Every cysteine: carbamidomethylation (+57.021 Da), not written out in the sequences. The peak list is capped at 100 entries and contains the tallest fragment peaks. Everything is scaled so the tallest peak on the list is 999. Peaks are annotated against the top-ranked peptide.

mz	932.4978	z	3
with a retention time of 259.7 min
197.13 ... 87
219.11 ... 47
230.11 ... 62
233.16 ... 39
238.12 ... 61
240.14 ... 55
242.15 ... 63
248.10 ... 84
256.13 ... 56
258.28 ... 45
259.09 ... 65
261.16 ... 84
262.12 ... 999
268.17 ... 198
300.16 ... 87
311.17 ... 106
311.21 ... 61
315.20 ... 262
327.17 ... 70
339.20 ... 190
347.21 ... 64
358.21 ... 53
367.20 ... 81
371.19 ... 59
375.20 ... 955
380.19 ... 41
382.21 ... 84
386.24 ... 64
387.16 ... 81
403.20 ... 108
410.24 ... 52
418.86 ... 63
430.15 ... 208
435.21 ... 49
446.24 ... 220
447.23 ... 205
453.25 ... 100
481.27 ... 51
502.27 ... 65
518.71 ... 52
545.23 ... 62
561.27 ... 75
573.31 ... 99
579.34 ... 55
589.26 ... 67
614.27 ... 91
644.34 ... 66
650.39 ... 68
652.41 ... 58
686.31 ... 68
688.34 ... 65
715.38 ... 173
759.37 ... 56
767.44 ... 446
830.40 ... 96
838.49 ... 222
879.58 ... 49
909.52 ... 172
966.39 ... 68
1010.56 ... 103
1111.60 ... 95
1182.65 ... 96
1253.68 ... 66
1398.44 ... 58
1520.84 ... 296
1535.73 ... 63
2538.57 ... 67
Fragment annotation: 315.20 = y3 | 386.24 = y4 | 767.44 = y9 | 838.49 = y10 | 909.52 = y11 | 1010.56 = y12 | 1111.60 = y13 | 1182.65 = y14 | 1253.68 = y15 | 1520.84 = y18 | 262.12 = b2 | 375.20 = b3 | 446.24 = b4 | 561.27 = b5 | 347.21 = a3 | 197.13 = int PV | 219.11 = int AF | 233.16 = int FL-CO | 238.12 = int PSA-H2O | 240.14 = int AAP | 242.15 = int VAA | 256.13 = int PSA | 261.16 = int FL | 268.17 = int APV | 300.16 = int LAD | 311.17 = int AAAP | 339.20 = int AAPV | 382.21 = int PAAAA | 403.20 = int PSAF | 410.24 = int PVAAA | 447.23 = int FLAD | 453.25 = int PAAAAA | 502.27 = int PSAFV
Potential peptides:
* [Carbamyl]-AFLADPSAFVAAAPVAAATTAAPAAAAAPAK: strong
Calculated mass: 2794.4654 Da | Bonds covered: 14 of 30

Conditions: This one is from Homo sapiens. Sample details: method: SILAC spike-in standard, Q Exactive LC-MS/MS. The protease used was trypsin. Peptides were fragmented with HCD.